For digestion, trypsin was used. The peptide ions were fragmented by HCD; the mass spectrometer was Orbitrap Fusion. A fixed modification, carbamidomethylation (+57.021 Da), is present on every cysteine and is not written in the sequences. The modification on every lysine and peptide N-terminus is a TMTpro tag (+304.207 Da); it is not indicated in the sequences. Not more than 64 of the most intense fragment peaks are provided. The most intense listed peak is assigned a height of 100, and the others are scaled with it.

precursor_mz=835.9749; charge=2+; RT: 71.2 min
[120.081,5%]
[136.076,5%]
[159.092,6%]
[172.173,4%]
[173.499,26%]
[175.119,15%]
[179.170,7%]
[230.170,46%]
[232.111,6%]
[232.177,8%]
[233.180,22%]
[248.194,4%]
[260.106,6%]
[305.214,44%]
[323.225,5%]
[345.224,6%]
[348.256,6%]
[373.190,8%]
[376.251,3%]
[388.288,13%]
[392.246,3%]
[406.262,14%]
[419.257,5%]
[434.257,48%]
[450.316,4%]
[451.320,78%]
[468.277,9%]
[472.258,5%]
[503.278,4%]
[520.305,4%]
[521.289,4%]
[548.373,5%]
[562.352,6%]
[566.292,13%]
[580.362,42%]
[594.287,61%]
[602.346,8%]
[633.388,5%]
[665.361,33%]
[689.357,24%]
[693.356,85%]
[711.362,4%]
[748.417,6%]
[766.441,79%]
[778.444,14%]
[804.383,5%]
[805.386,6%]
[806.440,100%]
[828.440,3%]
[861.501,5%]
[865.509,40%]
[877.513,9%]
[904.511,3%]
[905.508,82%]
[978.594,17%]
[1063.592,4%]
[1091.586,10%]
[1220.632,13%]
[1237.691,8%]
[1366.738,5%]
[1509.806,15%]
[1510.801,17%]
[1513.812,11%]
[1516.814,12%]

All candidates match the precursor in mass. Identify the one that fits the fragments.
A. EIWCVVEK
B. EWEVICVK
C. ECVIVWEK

Best fit: C
Matched b and y ions by option: 6 for A, 4 for B and 13 for C.

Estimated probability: 0.99
Explained peaks: W immonium = 159.092, int(CV-CO) = 232.111, int(CV) = 260.106, intact tag = 305.214, int(CVI) = 373.190, a(1) = 406.262, b(1) = 434.257, y(1) = 451.320, int(CVIV) = 472.258, y(2)-H2O = 562.352, a(2) = 566.292, y(2) = 580.362, b(2) = 594.287, a(3) = 665.361, b(3) = 693.356, y(3) = 766.441, a(4) = 778.444, b(4) = 806.440, y(4) = 865.509, a(5) = 877.513, b(5) = 905.508, y(5) = 978.594, a(6) = 1063.592, b(6) = 1091.586, b(7) = 1220.632, y(7) = 1237.691